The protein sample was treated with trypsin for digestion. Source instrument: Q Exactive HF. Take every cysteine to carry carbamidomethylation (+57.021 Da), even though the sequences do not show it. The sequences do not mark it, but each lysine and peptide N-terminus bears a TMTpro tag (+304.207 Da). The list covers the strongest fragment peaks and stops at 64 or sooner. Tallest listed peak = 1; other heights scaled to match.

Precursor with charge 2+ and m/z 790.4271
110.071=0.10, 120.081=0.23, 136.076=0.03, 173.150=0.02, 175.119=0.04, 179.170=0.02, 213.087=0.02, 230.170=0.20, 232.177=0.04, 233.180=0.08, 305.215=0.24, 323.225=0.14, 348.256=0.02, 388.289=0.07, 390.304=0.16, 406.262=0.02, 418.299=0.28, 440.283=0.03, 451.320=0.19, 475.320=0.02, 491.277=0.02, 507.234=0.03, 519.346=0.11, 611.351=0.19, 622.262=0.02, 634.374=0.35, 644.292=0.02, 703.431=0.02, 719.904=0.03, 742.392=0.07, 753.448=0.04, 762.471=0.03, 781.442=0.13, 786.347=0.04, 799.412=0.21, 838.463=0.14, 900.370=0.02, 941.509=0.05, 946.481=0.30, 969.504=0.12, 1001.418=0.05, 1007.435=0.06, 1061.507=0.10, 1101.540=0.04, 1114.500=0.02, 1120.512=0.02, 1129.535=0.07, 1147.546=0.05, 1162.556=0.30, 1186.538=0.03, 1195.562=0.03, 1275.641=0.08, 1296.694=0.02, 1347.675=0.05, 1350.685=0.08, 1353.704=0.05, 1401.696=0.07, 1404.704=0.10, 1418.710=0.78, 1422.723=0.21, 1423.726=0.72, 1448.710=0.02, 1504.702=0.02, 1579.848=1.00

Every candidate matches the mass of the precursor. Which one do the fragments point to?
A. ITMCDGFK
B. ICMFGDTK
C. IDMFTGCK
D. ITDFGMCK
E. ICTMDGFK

Select D (ITDFGMCK). Compare the matched b and y ions: 6 for A, 4 for B, 6 for C, 14 for D and 4 for E.

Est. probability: 99%
Labelled peaks:
mz,ion
451.320,y1+
611.351,y2+
742.392,y3+
799.412,y4+
946.481,y5+
1061.507,y6+
1162.556,y7+
418.299,b1+
519.346,b2+
634.374,b3+
781.442,b4+
838.463,b5+
969.504,b6+
1129.535,b7+
390.304,a1+
753.448,a4+
941.509,a6+
1101.540,a7+
1579.848,precursor+
120.081,immonium F
305.215,intact tag